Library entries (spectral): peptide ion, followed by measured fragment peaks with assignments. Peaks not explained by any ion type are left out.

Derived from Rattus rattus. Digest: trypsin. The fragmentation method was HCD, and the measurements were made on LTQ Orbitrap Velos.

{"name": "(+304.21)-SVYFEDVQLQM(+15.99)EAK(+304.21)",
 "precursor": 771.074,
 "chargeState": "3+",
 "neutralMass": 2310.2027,
 "msms": [[101.0710,250,"immonium Q"],[102.0550,93,"immonium E"],[136.0757,324,"immonium Y"],[187.1078,186,"int(DV-28)"],[214.1551,70,"int(QL-28)"],[215.1035,75,"int(DV)"],[227.0663,89,"int(ED-18)"],[228.1342,96,"int(VQ)"],[242.1499,140,"int(QL)"],[245.0765,87,"int(ED)"],[249.0901,32,"int(M(+15.99)E-28)"],[249.1219,58,"int(FE-28)"],[259.0746,207,"int(M(+15.99)E-18)"],[277.0850,77,"int(M(+15.99)E)"],[277.1183,151,"int(FE)"],[283.1441,135,"int(YF-28)"],[305.2097,157,"cleaved tag"],[311.1392,89,"int(YF)"],[348.1202,32,"int(M(+15.99)EA)"],[364.2453,40,"a1"],[392.1452,239,"int(FED)"],[392.2412,604,"b1"],[451.3150,542,"y1"],[454.7418,62,"y5-18^2"],[463.3153,231,"a2"],[473.2993,315,"b2-18"],[491.3093,755,"b2"],[522.3519,395,"y2"],[555.2077,63,"int(YFED)"],[626.3784,245,"a3"],[633.3828,100,"y3-18"],[636.3672,33,"b3-18"],[651.3931,183,"y3"],[654.3728,1000,"b3"],[734.4333,189,"y4-64"],[773.4481,97,"a4"],[798.4290,69,"y4"],[801.4418,320,"b4"],[862.4962,62,"y5-64"],[902.4950,36,"a5"],[930.4829,168,"b5"],[1027.4935,45,"b6-18"],[1045.5099,880,"b6"],[1144.5825,84,"b7"],[1272.6434,38,"b8"]]}
Certainty: 99%

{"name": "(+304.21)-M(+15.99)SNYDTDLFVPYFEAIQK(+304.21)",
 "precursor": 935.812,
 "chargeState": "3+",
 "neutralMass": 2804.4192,
 "msms": [[136.0757,84,"immonium Y"],[217.0821,87,"int(DT)"],[233.1287,466,"int(PY-28)"],[233.1645,36,"int(LF-28)"],[261.1236,530,"int(PY)"],[261.1606,32,"int(LF)"],[277.1183,113,"int(FE)"],[283.1447,41,"int(YF-28)"],[305.2095,102,"cleaved tag"],[311.1392,45,"int(YF)"],[314.0988,55,"int(DTD-18)"],[330.1662,27,"int(TDL)"],[332.1092,77,"int(DTD)"],[348.1557,191,"int(FEA)"],[408.1922,303,"int(PYF)"],[440.1820,36,"int(YFE)"],[451.3152,753,"y1"],[452.2450,382,"b1"],[480.1730,37,"int(SNYD)"],[495.1726,54,"int(YDTD)"],[511.2186,40,"int(YFEA)"],[537.2344,388,"int(PYFE)"],[539.2845,48,"b2"],[561.3631,156,"y2-18"],[562.3477,459,"y2-17"],[579.3739,664,"y2"],[608.2719,459,"int(PYFEA)"],[641.8555,39,"y8-17^2"],[650.3652,366,"y8^2"],[653.3207,163,"b3"],[692.4578,549,"y3"],[699.9009,78,"y9^2"],[721.3564,150,"int(PYFEAI)"],[763.4955,507,"y4"],[816.3834,224,"b4"],[867.4130,56,"b5-64"],[874.5267,53,"y5-18"],[875.5187,30,"y5-17"],[892.5380,338,"y5"],[931.4114,235,"b5"],[995.5192,81,"y14^2"],[1032.4585,55,"b6"],[1039.6061,315,"y6"],[1083.4869,102,"b7-64"],[1129.4692,30,"b7-18"],[1147.4846,1000,"b7"],[1196.5719,66,"b8-64"],[1202.6722,69,"y7"],[1260.5709,421,"b8"],[1299.7230,665,"y8"],[1343.6396,60,"b9-64"],[1407.6410,157,"b9"],[1442.7106,40,"b10-64"],[1506.7070,96,"b10"]]}
Certainty: 99%

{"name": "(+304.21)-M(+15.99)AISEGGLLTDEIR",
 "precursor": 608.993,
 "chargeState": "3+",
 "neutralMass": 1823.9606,
 "msms": [[102.0549,96,"immonium E"],[158.0921,134,"y1-17"],[169.0605,37,"int(EG-18)"],[175.1188,447,"y1"],[183.1122,52,"int(IS-18)"],[187.0713,27,"int(EG)"],[187.1436,35,"int(LT-28)"],[189.0869,77,"int(SE-28)"],[197.1281,55,"int(LT-18)"],[199.0712,81,"int(SE-18)"],[201.1233,32,"int(IS)"],[215.1387,101,"int(LT)"],[217.0816,238,"int(SE)"],[227.0658,25,"int(DE-18)"],[228.1340,54,"int(GGL)"],[243.1332,27,"int(EI)"],[244.0927,30,"int(EGG)"],[245.0765,90,"int(DE)"],[256.0923,33,"int(SEG-18)"],[271.1765,128,"y2-17"],[274.1031,68,"int(SEG)"],[288.2028,579,"y2"],[305.2099,155,"cleaved tag"],[312.1545,69,"int(ISE-18)"],[328.1128,29,"int(TDE-18)"],[330.1669,41,"int(ISE)"],[331.1243,35,"int(SEGG)"],[346.1240,154,"int(TDE)"],[399.2351,57,"y3-18"],[417.2454,399,"y3"],[452.2445,1000,"b1"],[459.2083,55,"int(LTDE)"],[459.2838,259,"b2-64"],[495.2868,215,"a2"],[515.2451,38,"y4-17"],[523.2814,705,"b2"],[532.2724,168,"y4"],[572.3666,146,"b3-64"],[615.3098,52,"y5-18"],[616.2941,25,"y5-17"],[633.3199,440,"y5"],[636.3658,222,"b3"],[659.3981,55,"b4-64"],[705.3860,53,"b4-18"],[723.3996,49,"b4"],[728.3955,85,"y6-18"],[746.4036,313,"y6"],[788.4454,38,"b5-64"],[845.4629,63,"b6-64"],[859.4900,30,"y7"],[902.4849,148,"b7-64"],[909.4633,50,"b6"],[916.5106,58,"y8"],[955.5211,40,"y9-18"],[966.4827,179,"b7"],[973.5300,137,"y9"],[1079.5704,54,"b8"],[1189.6050,55,"y11"]]}
Certainty: 99%